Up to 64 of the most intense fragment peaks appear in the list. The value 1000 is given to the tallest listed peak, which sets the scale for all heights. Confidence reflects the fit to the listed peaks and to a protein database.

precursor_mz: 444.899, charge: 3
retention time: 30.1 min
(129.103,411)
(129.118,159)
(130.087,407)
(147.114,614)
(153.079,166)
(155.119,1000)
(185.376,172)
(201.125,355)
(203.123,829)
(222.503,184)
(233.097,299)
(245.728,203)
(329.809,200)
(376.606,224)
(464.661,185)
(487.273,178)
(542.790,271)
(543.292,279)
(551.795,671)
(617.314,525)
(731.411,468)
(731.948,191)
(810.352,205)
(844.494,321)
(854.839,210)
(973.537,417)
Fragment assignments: y1 +K 147.114, y6 731.411, y7 +I 844.494, y8 +E 973.537, y8 2+ 487.273, y9 2+ +E 551.795, y10 2+ +M 617.314, y1-H2O 129.103, y1-NH3 130.087, y9-H2O 2+ 542.790, a2 203.123, y9-H2O 2+ 13C 543.292
Potential peptides:
#1 VMEEIEREGIK | confident
Calculated mass: 1331.6755 Da; Intensity explained: 59%; Bond coverage: 6 of 10; Species: Trichoplusia ni; Observed mass: 1331.675 Da; Stretches of unproven order: E6-I10

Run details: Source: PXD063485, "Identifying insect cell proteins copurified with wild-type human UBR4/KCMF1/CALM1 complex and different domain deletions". This sample is of Trichoplusia ni origin. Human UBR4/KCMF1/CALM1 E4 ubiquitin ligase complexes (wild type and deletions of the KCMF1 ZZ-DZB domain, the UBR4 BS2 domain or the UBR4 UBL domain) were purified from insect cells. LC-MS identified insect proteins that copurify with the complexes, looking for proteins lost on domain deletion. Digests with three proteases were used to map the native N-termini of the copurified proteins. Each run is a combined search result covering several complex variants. The sample: strain: High Five cells; material: purified recombinant human UBR4/KCMF1/CALM1 complex with copurified insect proteins; extract: HisTrap affinity and size-exclusion purification. The digest was prepared with trypsin. Instrument = Orbitrap Exploris 480; fragmentation = HCD.